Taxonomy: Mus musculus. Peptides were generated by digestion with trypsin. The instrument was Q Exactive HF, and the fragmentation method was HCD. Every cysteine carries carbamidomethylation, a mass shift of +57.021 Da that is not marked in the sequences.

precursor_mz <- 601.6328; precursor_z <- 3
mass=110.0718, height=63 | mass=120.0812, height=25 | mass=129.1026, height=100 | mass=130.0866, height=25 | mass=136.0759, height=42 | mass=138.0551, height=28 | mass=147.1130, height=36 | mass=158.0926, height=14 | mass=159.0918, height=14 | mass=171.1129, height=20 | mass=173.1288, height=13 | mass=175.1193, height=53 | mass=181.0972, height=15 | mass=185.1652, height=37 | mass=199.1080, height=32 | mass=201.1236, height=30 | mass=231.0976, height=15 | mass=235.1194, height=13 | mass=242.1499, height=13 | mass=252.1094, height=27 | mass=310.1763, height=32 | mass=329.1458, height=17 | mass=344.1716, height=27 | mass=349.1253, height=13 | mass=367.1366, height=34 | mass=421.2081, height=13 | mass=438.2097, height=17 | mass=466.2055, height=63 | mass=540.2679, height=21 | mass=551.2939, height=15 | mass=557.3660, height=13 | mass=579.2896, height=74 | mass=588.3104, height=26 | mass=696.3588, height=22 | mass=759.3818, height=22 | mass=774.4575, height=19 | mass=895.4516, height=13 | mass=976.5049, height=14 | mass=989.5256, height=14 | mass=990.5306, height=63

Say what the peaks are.
y1 +K at 147.1130, y2 +Y at 310.1763, y4 +TE at 540.2679, y6 +GV at 696.3588, y8 +AQ at 895.4516, b2 +HN at 252.1094, b3 +D at 367.1366, b4 +V at 466.2055, b5 +I at 579.2896, y1-18 at 129.1026, y1-17 at 130.0866, y3-18 at 421.2081, b3-18 at 349.1253, b7-18 at 759.3818, a4 at 438.2097, a5 at 551.2939, int PT-28 at 171.1129, int VT-28 at 173.1288, int PT-18 at 181.0972, int PT at 199.1080, int VT at 201.1236, int TE at 231.0976, int NDV at 329.1458, imm. H at 110.0718, imm. Y at 136.0759

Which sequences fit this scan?
1. HNDVIPTMAQGVTEYK [0.99]

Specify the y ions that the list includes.
y1, y2, y4, y6 and y8.

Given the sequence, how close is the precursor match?
The m/z calculates to 601.6296, so the error is +5.4 ppm.

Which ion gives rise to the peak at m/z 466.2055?
Ion b4 is the peak at m/z 466.2055: the first 4 residues (HNDV), charge 1+.